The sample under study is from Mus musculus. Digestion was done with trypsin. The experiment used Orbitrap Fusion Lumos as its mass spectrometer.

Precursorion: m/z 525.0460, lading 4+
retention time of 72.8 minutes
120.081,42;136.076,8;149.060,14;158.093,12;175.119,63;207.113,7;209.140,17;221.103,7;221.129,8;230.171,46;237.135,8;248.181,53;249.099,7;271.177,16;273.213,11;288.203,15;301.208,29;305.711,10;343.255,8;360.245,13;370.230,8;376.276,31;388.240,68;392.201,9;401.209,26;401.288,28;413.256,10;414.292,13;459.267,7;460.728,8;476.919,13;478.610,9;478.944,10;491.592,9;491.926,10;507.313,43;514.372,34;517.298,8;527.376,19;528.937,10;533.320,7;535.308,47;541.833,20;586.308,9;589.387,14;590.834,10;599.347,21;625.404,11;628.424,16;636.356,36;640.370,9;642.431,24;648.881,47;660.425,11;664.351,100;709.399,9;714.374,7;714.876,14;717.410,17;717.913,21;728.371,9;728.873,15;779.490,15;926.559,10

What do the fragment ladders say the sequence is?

Precursor at m/z 525.0460 and 4+, hence neutral mass 2096.155 Da.

y series, C-terminal end first, starting from the mass of water plus a proton (19.018):
y1 175.119: +156.101 = R
y2 288.203: +113.084 = L/I
y3 401.288: +113.085 = L/I
y4 514.372: +113.084 = L/I
y5 642.431: +128.059 = Q
y6 779.490: +137.059 = H
y7 926.559: +147.069 = F
Delta mass, final y ion to intact peptide (MH+): 1170.60 = residues left unassigned

b series, read from the N-terminus, starting from a proton (1.007):
b1 301.208: +300.201 = A with the terminal +229.16
b2 388.240: +87.032 = S
b3 535.308: +147.068 = F
b4 664.351: +129.043 = E

The complement of y 926.559 lies 507.26 from b 664.351: residues left unassigned

Putting the steps together: [TMT6plex]-ASFE<507.26>FHQLLLR. This is not a full sequence. Each L may be isoleucine.

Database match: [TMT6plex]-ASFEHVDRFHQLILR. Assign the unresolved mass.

HVDR weighs 507.255, for the gap of 507.26.
Calculated mass 2096.148 Da; observed 2096.155 Da.

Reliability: 0.99
Fragment assignments:
b4	664.35
b2	388.24
y1	175.12
b3	535.31
y10^2	648.88
intact tag	230.17
a3	507.31
immonium F	120.08
a4	636.36
y4	514.37
b1	301.21
y3	401.29
b5^2	401.21
y5	642.43
y9^2	599.35
y11^2 iso1	717.91
y8^2	541.83
y11^2	717.41
HV-28 internal	209.14
y2-17	271.18
y2	288.20
y6	779.49
b10^2 iso1	728.87
a2	360.25
y1-17	158.09
a1	273.21
y5-17	625.40
y7	926.56
y11^3 iso1	478.94
y9-17^2	590.83
b10^2	728.37
b5-18^2	392.20
b8^2	586.31
y10-17^2	640.37
y11^3	478.61
b2-18	370.23
b3-18	517.30
HV internal	237.14
y8-17^2	533.32